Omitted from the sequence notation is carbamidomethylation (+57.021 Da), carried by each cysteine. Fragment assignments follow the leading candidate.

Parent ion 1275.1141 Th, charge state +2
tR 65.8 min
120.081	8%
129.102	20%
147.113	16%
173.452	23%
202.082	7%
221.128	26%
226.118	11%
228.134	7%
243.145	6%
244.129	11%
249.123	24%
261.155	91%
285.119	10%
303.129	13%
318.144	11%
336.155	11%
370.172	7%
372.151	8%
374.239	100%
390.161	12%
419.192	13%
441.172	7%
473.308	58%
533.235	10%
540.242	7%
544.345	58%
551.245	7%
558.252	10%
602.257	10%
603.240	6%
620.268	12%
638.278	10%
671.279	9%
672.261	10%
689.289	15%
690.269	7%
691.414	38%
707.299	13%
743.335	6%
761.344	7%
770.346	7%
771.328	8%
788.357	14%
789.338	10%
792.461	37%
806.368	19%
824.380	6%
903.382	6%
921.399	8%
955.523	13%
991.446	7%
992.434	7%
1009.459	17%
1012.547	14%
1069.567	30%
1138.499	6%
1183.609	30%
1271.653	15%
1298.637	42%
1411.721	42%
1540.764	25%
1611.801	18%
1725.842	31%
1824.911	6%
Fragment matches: 147.11 is y1 | 261.16 is y2 | 374.24 is y3 | 473.31 is y4 | 544.35 is y5 | 691.41 is y6 | 792.46 is y7 | 955.52 is y8 | 1012.55 is y9 | 1069.57 is y10 | 1183.61 is y11 | 1298.64 is y12 | 1411.72 is y13 | 1540.76 is y14 | 1611.80 is y15 | 1725.84 is y16 | 1824.91 is y17 | 249.12 is b2 | 336.16 is b3 | 551.25 is b5 | 638.28 is b6 | 824.38 is b8 | 1009.46 is b10 | 1138.50 is b11 | 129.10 is y1-H2O | 243.15 is y2-H2O | 244.13 is y2-NH3 | 318.14 is b3-H2O | 419.19 is b4-H2O | 533.24 is b5-H2O | 620.27 is b6-H2O | 707.30 is b7-H2O | 806.37 is b8-H2O | 921.40 is b9-NH3 | 991.45 is b10-H2O | 992.43 is b10-NH3 | 221.13 is a2 | 202.08 is internal NS | 228.13 is internal IN | 285.12 is internal STN-H2O | 303.13 is internal STN | 390.16 is internal STNS | 120.08 is Imm-F
Ranking: {"TFSTNSSVNAELDNGGYTFAVINK": "99%"}
PTMs: none
Formula: C111H169N29O40
Mass error: +2.2 ppm
Bond coverage: 21 of 23
Source protein: Outer membrane porin (SMUL_0636, A0AA86AJX8)
Organism: Sulfurospirillum multivorans

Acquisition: Species listed for the study: Sulfurospirillum multivorans and Sulfurospirillum cavolei NBRC 109482. Sample conditions: material: cells; extract: crude extract, short SDS gel cleanup. The protein sample was treated with trypsin for digestion. Data were collected with HCD fragmentation on Orbitrap Fusion.